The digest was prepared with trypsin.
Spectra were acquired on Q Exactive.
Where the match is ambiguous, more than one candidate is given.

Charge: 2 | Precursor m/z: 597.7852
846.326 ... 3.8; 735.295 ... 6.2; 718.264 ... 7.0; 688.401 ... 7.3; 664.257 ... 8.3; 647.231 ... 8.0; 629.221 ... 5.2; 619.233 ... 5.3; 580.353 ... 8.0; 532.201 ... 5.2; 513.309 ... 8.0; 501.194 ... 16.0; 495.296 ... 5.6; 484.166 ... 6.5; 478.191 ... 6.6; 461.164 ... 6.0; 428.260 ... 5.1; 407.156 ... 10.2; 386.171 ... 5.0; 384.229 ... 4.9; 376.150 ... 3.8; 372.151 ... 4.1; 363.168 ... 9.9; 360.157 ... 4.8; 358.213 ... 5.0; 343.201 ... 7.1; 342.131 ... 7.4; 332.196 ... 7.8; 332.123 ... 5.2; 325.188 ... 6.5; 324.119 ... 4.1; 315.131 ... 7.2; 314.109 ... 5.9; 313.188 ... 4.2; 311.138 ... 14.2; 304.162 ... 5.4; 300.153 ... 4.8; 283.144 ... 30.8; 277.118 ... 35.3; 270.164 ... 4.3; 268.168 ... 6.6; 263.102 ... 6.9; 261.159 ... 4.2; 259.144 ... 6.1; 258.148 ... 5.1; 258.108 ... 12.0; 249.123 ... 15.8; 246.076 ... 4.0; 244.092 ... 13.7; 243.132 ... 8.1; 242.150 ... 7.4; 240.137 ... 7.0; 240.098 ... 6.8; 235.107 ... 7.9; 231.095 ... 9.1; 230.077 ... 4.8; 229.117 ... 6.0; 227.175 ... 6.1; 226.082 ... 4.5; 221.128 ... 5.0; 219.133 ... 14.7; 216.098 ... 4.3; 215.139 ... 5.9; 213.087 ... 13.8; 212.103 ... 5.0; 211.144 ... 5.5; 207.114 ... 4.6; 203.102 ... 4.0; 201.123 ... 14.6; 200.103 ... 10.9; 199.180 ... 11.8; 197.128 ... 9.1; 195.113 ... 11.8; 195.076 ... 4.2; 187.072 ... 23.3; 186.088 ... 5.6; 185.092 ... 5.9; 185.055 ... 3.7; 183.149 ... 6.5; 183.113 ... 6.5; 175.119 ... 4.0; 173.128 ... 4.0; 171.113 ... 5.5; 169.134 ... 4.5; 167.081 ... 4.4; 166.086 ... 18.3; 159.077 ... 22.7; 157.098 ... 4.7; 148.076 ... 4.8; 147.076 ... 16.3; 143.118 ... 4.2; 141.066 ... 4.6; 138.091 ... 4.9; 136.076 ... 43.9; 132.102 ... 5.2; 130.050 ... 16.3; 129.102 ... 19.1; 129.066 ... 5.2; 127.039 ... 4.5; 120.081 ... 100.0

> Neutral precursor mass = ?
1193.556 Da, calculated as (m/z − 1.00728) × 2.

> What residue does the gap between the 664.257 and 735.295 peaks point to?
Observed 71.038, residue mass 71.037, matched to alanine (A).

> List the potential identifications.
  DAANEYAQILS, confident

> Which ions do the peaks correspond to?
136.076 Imm-Y, 159.077 a2, 187.072 b2, 201.123 y2-H2O, 219.133 y2, 240.098 b3-H2O, 258.108 b3, 313.188 internal AQI, 315.131 internal ANE, 363.168 internal YAQ, 372.151 b4, 407.156 internal NEY, 478.191 internal ANEY, 484.166 b5-NH3, 501.194 b5, 647.231 b6-NH3, 664.257 b6, 718.264 b7-NH3, 735.295 b7, 846.326 b8-NH3

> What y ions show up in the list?
y2.

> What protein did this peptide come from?
40S ribosomal protein S6 (AA0117_g8702, A0A4Q4NB58, Alternaria alternata), residues 206 to 216.

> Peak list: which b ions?
b2, b3, b4, b5, b6 and b7.

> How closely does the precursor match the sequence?
Calculated m/z 597.7855 implies an error of -0.5 ppm.